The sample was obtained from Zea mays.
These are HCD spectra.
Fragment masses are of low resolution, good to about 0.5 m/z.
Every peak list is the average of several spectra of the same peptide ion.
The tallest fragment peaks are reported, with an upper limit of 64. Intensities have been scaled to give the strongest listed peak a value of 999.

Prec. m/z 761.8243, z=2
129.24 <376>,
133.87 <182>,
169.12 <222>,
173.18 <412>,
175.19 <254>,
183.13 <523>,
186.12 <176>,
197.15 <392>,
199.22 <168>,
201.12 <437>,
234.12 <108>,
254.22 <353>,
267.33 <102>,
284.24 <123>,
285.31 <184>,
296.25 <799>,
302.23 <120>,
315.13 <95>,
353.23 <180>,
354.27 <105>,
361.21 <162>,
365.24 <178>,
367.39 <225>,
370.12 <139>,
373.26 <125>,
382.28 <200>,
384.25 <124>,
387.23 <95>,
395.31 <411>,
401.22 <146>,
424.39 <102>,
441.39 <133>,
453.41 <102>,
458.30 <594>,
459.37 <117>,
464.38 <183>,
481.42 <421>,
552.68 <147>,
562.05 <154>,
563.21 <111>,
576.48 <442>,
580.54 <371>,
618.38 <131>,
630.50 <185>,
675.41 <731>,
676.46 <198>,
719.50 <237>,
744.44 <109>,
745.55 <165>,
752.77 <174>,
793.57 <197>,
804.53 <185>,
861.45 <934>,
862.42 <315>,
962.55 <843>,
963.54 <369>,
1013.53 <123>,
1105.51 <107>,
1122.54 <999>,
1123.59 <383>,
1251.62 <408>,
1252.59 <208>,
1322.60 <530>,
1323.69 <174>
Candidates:
1) VTAEC(cam)TGEGC(cam)PWR | secure
Share of listed intensity explained: 58% | Bonds covered: 11 of 12
Fragment matches:
175.19  y1
361.21  y2
458.30  y3
618.38  y4
675.41  y5
804.53  y6
861.45  y7
962.55  y8
1122.54  y9
562.05  y9^2+
1251.62  y10
1322.60  y11
201.12  b2
401.22  b4
719.50  b7
441.39  y3-NH3
1105.51  y9-NH3
183.13  b2-H2O
254.22  b3-H2O
173.18  a2
373.26  a4
752.77  precursor-H2O^2+
459.37  y3 isotope
676.46  y5 isotope
862.42  y7 isotope
963.54  y8 isotope
1123.59  y9 isotope
1252.59  y10 isotope
1323.69  y11 isotope